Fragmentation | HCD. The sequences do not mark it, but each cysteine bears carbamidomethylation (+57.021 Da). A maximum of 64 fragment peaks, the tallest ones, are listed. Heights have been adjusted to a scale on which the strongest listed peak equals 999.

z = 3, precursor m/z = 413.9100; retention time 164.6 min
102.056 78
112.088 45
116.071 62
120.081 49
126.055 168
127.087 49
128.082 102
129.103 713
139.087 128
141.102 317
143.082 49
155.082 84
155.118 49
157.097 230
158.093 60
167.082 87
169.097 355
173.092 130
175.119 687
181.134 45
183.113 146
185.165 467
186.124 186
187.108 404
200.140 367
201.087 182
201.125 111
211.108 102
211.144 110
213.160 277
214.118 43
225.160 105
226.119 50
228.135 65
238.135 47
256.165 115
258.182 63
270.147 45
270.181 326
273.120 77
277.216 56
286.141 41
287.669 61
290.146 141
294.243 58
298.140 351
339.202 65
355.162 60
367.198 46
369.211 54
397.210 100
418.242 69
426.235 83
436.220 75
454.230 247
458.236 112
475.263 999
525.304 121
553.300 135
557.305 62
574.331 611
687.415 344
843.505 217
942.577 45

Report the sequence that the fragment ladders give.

In neutral form, the 3+ precursor at m/z 413.9100 has a mass of 1238.708 Da.

y ladder, starting at 19.018 for water plus a proton, read from the C-terminus:
y1 175.119: +156.101 = R
y2 290.146: +115.027 = D
y3 418.242: +128.096 = K
y4 475.263: +57.021 = G
y5 574.331: +99.068 = V
y6 687.415: +113.084 = L/I
y ion 843.505: +156.090 = tentatively R, or G + V, order unknown
y ion 942.577: +99.072 = V
Last y ion to whole peptide (MH+): 297.14 = an unassigned stretch

Here is the b series, read from the N-terminus and starting from a proton (1.007):
b2 169.097: +168.090 = tentatively A + P, order unknown
b3 298.140: +129.043 = E
b4 397.210: +99.070 = V
b5 454.230: +57.020 = G
b6 553.300: +99.070 = V

Together the steps give [168.090 Da]EVGVLVGKDR, with each open stretch written as its mass. I and L are not distinguished.

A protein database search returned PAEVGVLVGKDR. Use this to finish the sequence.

168.090 = PA (calculated 168.090)
Whole peptide: calculated 1238.698 Da, measured 1238.708.

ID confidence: 0.90
Annotation: imm. E 102.056; imm. R-NH3 112.088; internal-VG-CO 129.103; a2 141.102; internal-VG 157.097; y1-NH3 158.093; b2 169.097; internal-AE-CO 173.092; y1 175.119; internal-VL-CO 185.165; internal-GK 186.124; internal-AE 201.087; internal-VL 213.160; y4²⁺ 238.135; internal-VGV 256.165; a3 270.147; internal-GVL 270.181; y2-NH3 273.120; internal-EVG 286.141; y5²⁺ 287.669; y2 290.146; b3 298.140; a4 369.211; b4 397.210; y3 418.242; a5 426.235; b5-H2O 436.220; b5 454.230; y4-NH3 458.236; y4 475.263; a6 525.304; b6 553.300; y5-NH3 557.305; y5 574.331; y6 687.415; y8 843.505; y9 942.577